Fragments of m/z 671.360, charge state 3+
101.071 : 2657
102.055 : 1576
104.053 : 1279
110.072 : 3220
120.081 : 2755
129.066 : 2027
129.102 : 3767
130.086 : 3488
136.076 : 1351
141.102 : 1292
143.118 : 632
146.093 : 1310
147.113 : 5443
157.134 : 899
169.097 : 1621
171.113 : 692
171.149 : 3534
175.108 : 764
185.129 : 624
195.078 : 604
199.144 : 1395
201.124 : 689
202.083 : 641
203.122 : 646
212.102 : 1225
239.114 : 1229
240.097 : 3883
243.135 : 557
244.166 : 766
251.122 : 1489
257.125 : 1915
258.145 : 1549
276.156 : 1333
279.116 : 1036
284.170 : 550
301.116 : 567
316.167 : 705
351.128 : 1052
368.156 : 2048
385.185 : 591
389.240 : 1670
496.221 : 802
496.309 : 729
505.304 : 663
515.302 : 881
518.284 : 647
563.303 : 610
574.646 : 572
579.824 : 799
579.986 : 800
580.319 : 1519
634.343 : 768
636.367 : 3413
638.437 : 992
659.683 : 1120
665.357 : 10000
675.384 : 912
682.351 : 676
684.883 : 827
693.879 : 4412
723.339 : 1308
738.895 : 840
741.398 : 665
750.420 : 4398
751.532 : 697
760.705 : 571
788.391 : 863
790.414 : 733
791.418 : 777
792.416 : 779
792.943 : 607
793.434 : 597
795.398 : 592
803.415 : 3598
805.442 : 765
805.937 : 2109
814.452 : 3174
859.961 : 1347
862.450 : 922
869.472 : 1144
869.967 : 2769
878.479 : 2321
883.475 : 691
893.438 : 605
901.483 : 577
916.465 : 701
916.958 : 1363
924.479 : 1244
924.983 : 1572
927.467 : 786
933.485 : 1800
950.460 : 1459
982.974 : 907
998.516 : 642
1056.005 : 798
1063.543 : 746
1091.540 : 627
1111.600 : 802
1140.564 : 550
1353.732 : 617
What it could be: {"QQQQLDLERELLELEK": "99%"}
Formula: C86H146N24O31
Monoisotopic mass: 2011.0586 Da
Explained intensity: 57%
Cleavages seen: 11 of 15
Protein: Protein piccolo (Pclo, Q9QYX7)
Labelled peaks: 101.071 [a1], 102.055 [imm(E)], 129.102 [y1-H2O], 130.086 [y1-NH3], 147.113 [y1], 239.114 [b2-H2O], 240.097 [b2-NH3], 243.135 [internal LE], 257.125 [b2], 258.145 [y2-H2O], 276.156 [y2], 368.156 [b3-NH3], 385.185 [b3], 389.240 [y3], 496.221 [b4-NH3], 515.302 [y8^2+], 518.284 [y4], 579.824 [y9^2+], 636.367 [y10^2+], 665.357 [precursor-H2O^3+], 682.351 [b11-H2O^2+], 693.879 [y11^2+], 723.339 [b6-H2O], 738.895 [b12-H2O^2+], 750.420 [y12^2+], 803.415 [b13-H2O^2+], 805.442 [y13-H2O^2+], 805.937 [y13-NH3^2+], 814.452 [y13^2+], 859.961 [b14-H2O^2+], 869.472 [y14-H2O^2+], 869.967 [y14-NH3^2+], 878.479 [y14^2+], 924.479 [b15-H2O^2+], 924.983 [b15-H2O^2+ M+1], 933.485 [b15^2+]

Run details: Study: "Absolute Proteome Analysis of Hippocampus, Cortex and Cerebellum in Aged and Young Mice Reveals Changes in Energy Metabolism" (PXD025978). This one is from Mus musculus. Experimental condition: strain: C57BL/10J; extract: SDS lysate, MED FASP LysC and trypsin digest. Digestion of the proteins employed trypsin. Instrument = Q Exactive HF; fragmentation = HCD.